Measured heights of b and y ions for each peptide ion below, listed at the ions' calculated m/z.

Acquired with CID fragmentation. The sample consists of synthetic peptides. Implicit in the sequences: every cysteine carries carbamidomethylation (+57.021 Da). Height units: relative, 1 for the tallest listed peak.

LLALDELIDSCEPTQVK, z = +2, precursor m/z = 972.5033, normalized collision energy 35
Peak: 298.213 / 0.040 (b3)
Peak: 374.240 / 0.030 (y3)
Peak: 411.297 / 0.052 (b4)
Peak: 474.726 / 0.004 (y8^2)
Peak: 475.287 / 0.038 (y4)
Peak: 526.324 / 0.564 (b5)
Peak: 532.240 / 0.009 (y9^2)
Peak: 572.340 / 0.485 (y5)
Peak: 645.324 / 0.092 (y11^2)
Peak: 655.366 / 0.238 (b6)
Peak: 701.383 / 0.150 (y6)
Peak: 709.845 / 0.056 (y12^2)
Peak: 767.359 / 0.027 (y13^2)
Peak: 768.450 / 0.459 (b7)
Peak: 823.901 / 0.071 (y14^2)
Peak: 859.419 / 0.124 (y15^2)
Peak: 861.413 / 0.189 (y7)
Peak: 881.534 / 0.378 (b8)
Peak: 915.961 / 0.022 (y16^2)
Peak: 948.445 / 0.376 (y8)
Peak: 996.561 / 0.142 (b9)
Peak: 1063.472 / 1.000 (y9)
Peak: 1083.593 / 0.092 (b10)
Peak: 1176.557 / 0.498 (y10)
Peak: 1243.624 / 0.071 (b11)
Peak: 1289.641 / 0.181 (y11)
Peak: 1372.667 / 0.336 (b12)
Peak: 1418.683 / 0.088 (y12)
Peak: 1469.719 / 0.011 (b13)
Peak: 1533.710 / 0.108 (y13)
Peak: 1570.767 / 0.018 (b14)
Peak: 1646.794 / 0.016 (y14)
Peak: 1698.825 / 0.115 (b15)
Peak: 1717.831 / 0.017 (y15)
Peak: 1797.894 / 0.116 (b16)

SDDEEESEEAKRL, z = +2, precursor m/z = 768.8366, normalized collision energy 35
Peak: 288.203 / 0.121 (y2)
Peak: 318.093 / 0.071 (b3)
Peak: 373.214 / 0.002 (y6^2)
Peak: 416.298 / 0.107 (y3)
Peak: 416.730 / 0.107 (y7^2)
Peak: 447.136 / 0.059 (b4)
Peak: 481.251 / 0.047 (y8^2)
Peak: 487.335 / 0.267 (y4)
Peak: 545.772 / 0.098 (y9^2)
Peak: 576.178 / 0.063 (b5)
Peak: 610.294 / 0.461 (y10^2)
Peak: 616.378 / 0.276 (y5)
Peak: 625.239 / 0.004 (b11^2)
Peak: 667.807 / 1.000 (y11^2)
Peak: 703.289 / 0.325 (b12^2)
Peak: 705.221 / 0.079 (b6)
Peak: 725.321 / 0.076 (y12^2)
Peak: 745.420 / 0.213 (y6)
Peak: 792.253 / 0.024 (b7)
Peak: 832.452 / 0.637 (y7)
Peak: 921.296 / 0.040 (b8)
Peak: 961.495 / 0.480 (y8)
Peak: 1050.338 / 0.053 (b9)
Peak: 1090.537 / 0.270 (y9)
Peak: 1121.375 / 0.043 (b10)
Peak: 1219.580 / 0.034 (y10)
Peak: 1249.470 / 0.018 (b11)
Peak: 1334.607 / 0.026 (y11)
Peak: 1405.571 / 0.001 (b12)
Peak: 1449.634 / 0.001 (y12)

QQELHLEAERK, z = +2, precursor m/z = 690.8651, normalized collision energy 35
Peak: 257.124 / 0.049 (b2)
Peak: 303.214 / 0.429 (y2)
Peak: 373.214 / 0.053 (y6^2)
Peak: 375.201 / 0.106 (b6^2)
Peak: 386.167 / 0.122 (b3)
Peak: 432.257 / 0.075 (y3)
Peak: 441.743 / 0.169 (y7^2)
Peak: 498.285 / 0.187 (y8^2)
Peak: 499.251 / 0.119 (b4)
Peak: 503.294 / 0.466 (y4)
Peak: 562.807 / 0.465 (y9^2)
Peak: 617.812 / 0.927 (b10^2)
Peak: 626.836 / 1.000 (y10^2)
Peak: 632.336 / 0.474 (y5)
Peak: 636.310 / 0.128 (b5)
Peak: 745.420 / 0.356 (y6)
Peak: 749.394 / 0.093 (b6)
Peak: 878.437 / 0.131 (b7)
Peak: 882.479 / 0.375 (y7)
Peak: 949.474 / 0.057 (b8)
Peak: 995.563 / 0.159 (y8)
Peak: 1078.516 / 0.154 (b9)
Peak: 1124.606 / 0.197 (y9)
Peak: 1234.617 / 0.111 (b10)
Peak: 1252.664 / 0.015 (y10)

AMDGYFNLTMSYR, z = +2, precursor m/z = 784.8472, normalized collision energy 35
Peak: 318.112 / 0.062 (b3)
Peak: 338.182 / 0.105 (y2)
Peak: 375.133 / 0.074 (b4)
Peak: 425.214 / 0.330 (y3)
Peak: 516.253 / 0.065 (y8^2)
Peak: 538.197 / 0.220 (b5)
Peak: 556.255 / 0.501 (y4)
Peak: 597.784 / 0.036 (y9^2)
Peak: 626.295 / 0.047 (y10^2)
Peak: 657.302 / 0.726 (y5)
Peak: 683.808 / 0.268 (y11^2)
Peak: 685.265 / 0.266 (b6)
Peak: 749.329 / 0.406 (y12^2)
Peak: 770.387 / 0.658 (y6)
Peak: 799.308 / 0.056 (b7)
Peak: 884.429 / 0.641 (y7)
Peak: 912.392 / 0.330 (b8)
Peak: 1013.440 / 0.337 (b9)
Peak: 1031.498 / 1.000 (y8)
Peak: 1144.480 / 0.177 (b10)
Peak: 1194.561 / 0.156 (y9)
Peak: 1231.512 / 0.056 (b11)
Peak: 1251.583 / 0.143 (y10)
Peak: 1366.610 / 0.166 (y11)
Peak: 1394.576 / 0.036 (b12)

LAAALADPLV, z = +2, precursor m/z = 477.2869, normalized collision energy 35
Peak: 185.128 / 0.052 (b2)
Peak: 231.170 / 0.032 (y2)
Peak: 256.166 / 0.025 (b3)
Peak: 327.203 / 0.090 (b4)
Peak: 328.223 / 0.236 (y3)
Peak: 440.287 / 0.325 (b5)
Peak: 443.250 / 0.790 (y4)
Peak: 511.324 / 1.000 (b6)
Peak: 514.287 / 0.188 (y5)
Peak: 626.351 / 0.260 (b7)
Peak: 627.371 / 0.127 (y6)
Peak: 698.408 / 0.030 (y7)
Peak: 723.404 / 0.100 (b8)
Peak: 769.445 / 0.071 (y8)
Peak: 836.488 / 0.354 (b9)
Peak: 840.483 / 0.009 (y9)

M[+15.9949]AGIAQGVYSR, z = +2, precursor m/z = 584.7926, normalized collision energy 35
Peak: 175.119 / 0.011 (y1)
Peak: 219.080 / 0.191 (b2)
Peak: 262.151 / 0.067 (y2)
Peak: 276.101 / 0.166 (b3)
Peak: 291.156 / 0.001 (y5^2)
Peak: 355.185 / 0.004 (y6^2)
Peak: 389.185 / 0.246 (b4)
Peak: 425.214 / 0.358 (y3)
Peak: 447.246 / 0.004 (y8^2)
Peak: 460.222 / 0.134 (b5)
Peak: 475.756 / 0.019 (y9^2)
Peak: 511.275 / 0.008 (y10^2)
Peak: 524.283 / 0.111 (y4)
Peak: 581.304 / 0.023 (y5)
Peak: 588.281 / 0.002 (b6)
Peak: 645.302 / 0.018 (b7)
Peak: 709.363 / 0.384 (y6)
Peak: 744.371 / 0.154 (b8)
Peak: 780.400 / 1.000 (y7)
Peak: 893.484 / 0.114 (y8)
Peak: 907.434 / 0.054 (b9)
Peak: 950.505 / 0.244 (y9)
Peak: 994.466 / 0.017 (b10)
Peak: 1021.543 / 0.023 (y10)